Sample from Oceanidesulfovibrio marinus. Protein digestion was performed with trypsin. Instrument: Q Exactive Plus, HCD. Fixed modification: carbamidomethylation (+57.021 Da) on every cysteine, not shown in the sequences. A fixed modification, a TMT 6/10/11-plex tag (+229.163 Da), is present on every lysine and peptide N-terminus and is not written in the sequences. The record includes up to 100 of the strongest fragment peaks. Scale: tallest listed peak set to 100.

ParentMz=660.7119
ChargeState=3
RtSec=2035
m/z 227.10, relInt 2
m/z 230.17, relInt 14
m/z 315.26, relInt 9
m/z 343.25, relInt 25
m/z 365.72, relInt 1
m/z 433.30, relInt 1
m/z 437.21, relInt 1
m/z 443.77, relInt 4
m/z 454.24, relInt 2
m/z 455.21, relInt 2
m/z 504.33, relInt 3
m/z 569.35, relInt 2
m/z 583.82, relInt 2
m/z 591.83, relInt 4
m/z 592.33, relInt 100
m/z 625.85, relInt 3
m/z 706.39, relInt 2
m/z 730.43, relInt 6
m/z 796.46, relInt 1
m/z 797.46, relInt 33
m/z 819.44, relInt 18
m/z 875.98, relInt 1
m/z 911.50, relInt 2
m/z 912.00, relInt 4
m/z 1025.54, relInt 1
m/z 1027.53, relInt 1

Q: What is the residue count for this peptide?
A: Peptide length = 14 residues.

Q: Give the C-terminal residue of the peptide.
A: K, lysine.

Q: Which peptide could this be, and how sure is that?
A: LPELDPAERPEAGK (very strong)

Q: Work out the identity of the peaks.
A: 433.30 (y2); 504.33 (y3); 730.43 (y5); 365.72 (y5++); 443.77 (y6++); 592.33 (y9++); 706.39 (y11++); 819.44 (y13++); 343.25 (b1); 569.35 (b3); 797.46 (b5); 625.85 (b9++); 583.82 (y9-NH3++); 315.26 (a1); 227.10 (internal-PE); 454.24 (internal-PAER); 455.21 (internal-PELD); 230.17 (cleaved tag)

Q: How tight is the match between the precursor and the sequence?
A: +2.3 ppm, based on a calculated m/z of 660.7104.